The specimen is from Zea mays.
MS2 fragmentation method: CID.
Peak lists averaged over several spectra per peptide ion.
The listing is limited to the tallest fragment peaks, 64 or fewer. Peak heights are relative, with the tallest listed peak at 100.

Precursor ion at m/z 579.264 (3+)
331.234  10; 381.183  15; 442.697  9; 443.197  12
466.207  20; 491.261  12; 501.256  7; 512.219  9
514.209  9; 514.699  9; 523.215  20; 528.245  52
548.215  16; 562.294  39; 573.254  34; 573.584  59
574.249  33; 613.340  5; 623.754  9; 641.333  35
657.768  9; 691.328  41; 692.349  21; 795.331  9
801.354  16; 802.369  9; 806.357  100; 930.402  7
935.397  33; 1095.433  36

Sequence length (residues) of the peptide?
A total of 14 residues.

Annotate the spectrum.
331.234 is y3; 381.183 is b3; 491.261 is y4; 514.209 is b8-H2O^2+; 514.699 is b8-NH3^2+; 523.215 is b8^2+; 528.245 is b4; 548.215 is y9^2+; 562.294 is y5; 573.254 is p-H2O^3+; 573.584 is p-NH3^3+; 613.340 is a5; 641.333 is b5; 691.328 is y6; 795.331 is b13^2+; 801.354 is b6; 802.369 is b6 13C; 806.357 is y7; 930.402 is b7; 935.397 is y8; 1095.433 is y9

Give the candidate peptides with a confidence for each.
KDHFLC[Carbamidomethyl]EDEAC[Carbamidomethyl]LAK
Certainty: confident, 99%